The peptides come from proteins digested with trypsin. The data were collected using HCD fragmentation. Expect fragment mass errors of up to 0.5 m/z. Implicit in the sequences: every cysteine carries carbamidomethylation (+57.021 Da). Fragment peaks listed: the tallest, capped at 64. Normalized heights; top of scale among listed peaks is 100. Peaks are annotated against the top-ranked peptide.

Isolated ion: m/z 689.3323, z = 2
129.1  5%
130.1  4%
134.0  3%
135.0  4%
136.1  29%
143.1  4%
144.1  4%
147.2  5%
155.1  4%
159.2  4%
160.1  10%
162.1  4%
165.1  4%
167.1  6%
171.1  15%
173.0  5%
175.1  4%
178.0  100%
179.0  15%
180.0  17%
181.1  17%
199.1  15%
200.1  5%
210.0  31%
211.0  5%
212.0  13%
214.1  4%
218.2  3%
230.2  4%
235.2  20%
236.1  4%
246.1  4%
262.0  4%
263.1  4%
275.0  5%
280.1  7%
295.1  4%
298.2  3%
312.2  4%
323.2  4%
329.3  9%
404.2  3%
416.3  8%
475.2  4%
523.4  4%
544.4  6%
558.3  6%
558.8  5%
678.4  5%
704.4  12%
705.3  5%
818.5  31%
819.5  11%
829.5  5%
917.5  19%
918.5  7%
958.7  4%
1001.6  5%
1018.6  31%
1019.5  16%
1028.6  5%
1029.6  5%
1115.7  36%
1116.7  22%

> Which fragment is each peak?
- y10, 1115.7
- y9, 1018.6
- y7, 818.5
- Imm-Y, 136.1
- y10 iso1, 1116.7
- a2, 235.2
- y8, 917.5
- y9 iso1, 1019.5
- y6, 704.4
- y7 iso1, 819.5
- y3, 329.3
- y4, 416.3
- y8 iso1, 918.5
- y10++, 558.3
- y5, 544.4
- y6 iso1, 705.3
- b2, 263.1
- y1, 175.1
- y3-NH3, 312.2
- y2-H2O, 214.1

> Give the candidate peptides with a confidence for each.
VYPTVNCQSPGR
Match confidence: 99%

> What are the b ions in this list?
b2.

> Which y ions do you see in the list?
y1, y3, y4, y5, y6, y7, y8, y9 and y10.

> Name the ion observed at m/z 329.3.
m/z 329.3 is identified as y3, representing the last 3 residues (PGR), charge 1+.

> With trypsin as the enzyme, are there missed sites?
Missed sites: 0.